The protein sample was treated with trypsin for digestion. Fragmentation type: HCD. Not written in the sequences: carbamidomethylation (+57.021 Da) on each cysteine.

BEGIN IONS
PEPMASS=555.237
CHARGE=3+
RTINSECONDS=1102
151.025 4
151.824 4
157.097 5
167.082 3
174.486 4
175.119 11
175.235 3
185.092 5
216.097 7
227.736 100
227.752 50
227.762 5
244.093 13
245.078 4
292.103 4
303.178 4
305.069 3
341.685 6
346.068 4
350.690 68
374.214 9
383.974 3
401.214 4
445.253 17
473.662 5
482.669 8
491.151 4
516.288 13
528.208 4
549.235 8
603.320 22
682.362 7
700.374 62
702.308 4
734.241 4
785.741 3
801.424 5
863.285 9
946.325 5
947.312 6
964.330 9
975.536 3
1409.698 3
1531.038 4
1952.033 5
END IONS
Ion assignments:
175.119  y1
303.178  y2
374.214  y3
445.253  y4
516.288  y5
603.320  y6
700.374  y7
350.690  y7++
801.424  y8
401.214  y8++
244.093  b2
491.151  b4
734.241  b6
863.285  b7
964.330  b8
682.362  y7-H2O
341.685  y7-H2O++
946.325  b8-H2O
947.312  b8-NH3
216.097  a2
549.235  prec-H2O+++
157.097  internal PS-CO
167.082  internal PS-H2O
185.092  internal PS
245.078  internal DE
Match: NESCQDETPSAAAQR 0.99
Modified residues: only the fixed ones
Chemical formula: C63H102N22O29S
Explained intensity: 58%
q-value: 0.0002
Precursor neutral mass: 1662.689 Da
Residues whose order the peaks leave open: N1-E2, S3-C4, Q5-D6